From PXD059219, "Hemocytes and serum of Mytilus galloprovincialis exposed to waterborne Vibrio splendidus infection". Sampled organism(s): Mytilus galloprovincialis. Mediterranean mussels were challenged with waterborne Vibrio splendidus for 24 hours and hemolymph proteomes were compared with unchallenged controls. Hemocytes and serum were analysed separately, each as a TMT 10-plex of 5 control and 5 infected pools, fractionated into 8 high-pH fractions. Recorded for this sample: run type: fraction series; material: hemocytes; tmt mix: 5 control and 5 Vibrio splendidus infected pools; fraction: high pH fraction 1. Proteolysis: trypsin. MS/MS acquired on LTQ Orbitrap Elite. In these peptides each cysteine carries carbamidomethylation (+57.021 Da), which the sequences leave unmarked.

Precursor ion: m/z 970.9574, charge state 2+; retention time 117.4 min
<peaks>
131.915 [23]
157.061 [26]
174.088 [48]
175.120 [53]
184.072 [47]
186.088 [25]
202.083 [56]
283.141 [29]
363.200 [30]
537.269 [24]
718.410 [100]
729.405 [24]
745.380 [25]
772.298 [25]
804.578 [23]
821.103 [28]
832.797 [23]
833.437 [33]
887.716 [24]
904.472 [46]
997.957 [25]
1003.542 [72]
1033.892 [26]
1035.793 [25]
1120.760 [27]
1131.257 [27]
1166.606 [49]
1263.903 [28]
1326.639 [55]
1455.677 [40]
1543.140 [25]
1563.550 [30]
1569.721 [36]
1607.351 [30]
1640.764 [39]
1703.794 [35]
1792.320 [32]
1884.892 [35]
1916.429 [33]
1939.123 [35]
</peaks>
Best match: NSVGQECYVADEIITSR
Probability correct: 0.99
Precursor error: +2.9 ppm | Matched intensity: 51% | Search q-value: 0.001 | Protein match: Leucyl aminopeptidase (MGAL_10B063438, A0A8B6EFR5) | Location: 322-338 | Neutral mass: 1939.900 Da
Annotated peaks:
<peaks>
131.915 [23] ?
157.061 [26] ?
174.088 [48] a2
175.120 [53] y1
184.072 [47] b2-H2O
186.088 [25] internal GQ
202.083 [56] b2
283.141 [29] b3-H2O
363.200 [30] y3
537.269 [24] ?
718.410 [100] y6
729.405 [24] ?
745.380 [25] ?
772.298 [25] ?
804.578 [23] ?
821.103 [28] ?
832.797 [23] ?
833.437 [33] y7
887.716 [24] ?
904.472 [46] y8
997.957 [25] ?
1003.542 [72] y9
1033.892 [26] ?
1035.793 [25] ?
1120.760 [27] ?
1131.257 [27] ?
1166.606 [49] y10
1263.903 [28] ?
1326.639 [55] y11
1455.677 [40] y12
1543.140 [25] ?
1563.550 [30] ?
1569.721 [36] ?
1607.351 [30] ?
1640.764 [39] y14
1703.794 [35] ?
1792.320 [32] ?
1884.892 [35] ?
1916.429 [33] ?
1939.123 [35] ?
</peaks>